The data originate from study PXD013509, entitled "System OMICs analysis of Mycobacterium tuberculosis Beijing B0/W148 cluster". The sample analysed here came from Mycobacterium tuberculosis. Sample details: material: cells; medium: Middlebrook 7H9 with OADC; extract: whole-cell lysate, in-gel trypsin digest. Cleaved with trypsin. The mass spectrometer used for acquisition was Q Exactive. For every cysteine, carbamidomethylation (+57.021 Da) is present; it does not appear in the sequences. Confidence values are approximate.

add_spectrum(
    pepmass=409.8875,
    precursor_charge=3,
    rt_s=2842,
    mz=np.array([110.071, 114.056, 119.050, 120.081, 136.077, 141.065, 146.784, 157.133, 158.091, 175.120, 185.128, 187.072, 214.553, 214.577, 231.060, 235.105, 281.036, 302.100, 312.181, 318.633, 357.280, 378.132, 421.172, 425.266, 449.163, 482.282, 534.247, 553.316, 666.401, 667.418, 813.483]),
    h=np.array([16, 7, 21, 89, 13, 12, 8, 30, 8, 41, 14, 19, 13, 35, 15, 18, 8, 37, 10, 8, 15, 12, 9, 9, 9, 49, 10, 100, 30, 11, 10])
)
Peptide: IADDFLAGLHR (prob. 0.99)
Error: -0.1 ppm
Share of listed intensity explained: 71%
Observed mass: 1226.641 Da
Order taken from the database: I1-A2
Interpreted peaks: 175.120: y1, 312.181: y2, 425.266: y3, 482.282: y4, 553.316: y5, 666.401: y6, 813.483: y7, 185.128: b2, 158.091: y1-NH3, 157.133: a2, 187.072: int(AD), 231.060: int(DD), 302.100: int(ADD), 378.132: int(DDF), 110.071: imm H, 120.081: imm F